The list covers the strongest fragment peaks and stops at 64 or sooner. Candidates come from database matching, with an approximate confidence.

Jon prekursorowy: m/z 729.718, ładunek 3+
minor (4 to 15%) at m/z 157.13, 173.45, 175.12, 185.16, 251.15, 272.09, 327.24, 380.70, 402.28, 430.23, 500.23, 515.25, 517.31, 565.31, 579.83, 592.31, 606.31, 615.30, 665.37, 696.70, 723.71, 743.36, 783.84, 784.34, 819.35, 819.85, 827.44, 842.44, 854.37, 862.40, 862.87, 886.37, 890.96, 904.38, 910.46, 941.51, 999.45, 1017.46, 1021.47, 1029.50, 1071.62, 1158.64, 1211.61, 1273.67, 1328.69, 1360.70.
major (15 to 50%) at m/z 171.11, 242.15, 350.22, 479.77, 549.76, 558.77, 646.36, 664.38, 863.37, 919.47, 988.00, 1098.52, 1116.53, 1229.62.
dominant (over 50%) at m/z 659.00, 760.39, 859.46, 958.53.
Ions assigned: {"175.12": "y1", "185.16": "a2", "251.15": "int LH", "350.22": "b3", "380.70": "y6++", "402.28": "y3", "430.23": "y7++", "479.77": "y8++", "515.25": "b10++", "517.31": "y4", "549.76": "b11-H2O++", "558.77": "b11++", "565.31": "b6", "579.83": "y10++", "606.31": "b12-H2O++", "646.36": "y5", "659.00": "y18+++", "664.38": "b7", "696.70": "y19+++", "723.71": "precursor-H2O+++", "743.36": "y6-NH3", "760.39": "y6", "827.44": "b8", "842.44": "y7-NH3", "859.46": "y7", "890.96": "y16++", "910.46": "y17-H2O++", "919.47": "y17++", "941.51": "y8-NH3", "958.53": "y8", "988.00": "y18++", "1029.50": "b10", "1071.62": "y9", "1098.52": "b11-H2O", "1116.53": "b11", "1158.64": "y10", "1211.61": "b12-H2O", "1229.62": "b12", "1273.67": "y11", "1328.69": "b13", "1360.70": "y12"}
Rank 1: VLHGGTVYSDSIVVNEDVKR [secure, 99%]
Formula: C95H155N27O32 | Monoisotopic mass: 2186.1331 Da | Bonds covered: 17 of 19 | Precursor neutral mass: 2186.132 Da | Order taken from the database: G5-T6, V18-K19

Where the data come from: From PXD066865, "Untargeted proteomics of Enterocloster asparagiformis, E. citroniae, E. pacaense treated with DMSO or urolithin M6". Sample details: material: cell lysate; treatment: vehicle (DMSO); time: 4 h. Digestion: trypsin. The experiment used Orbitrap Fusion as its mass spectrometer.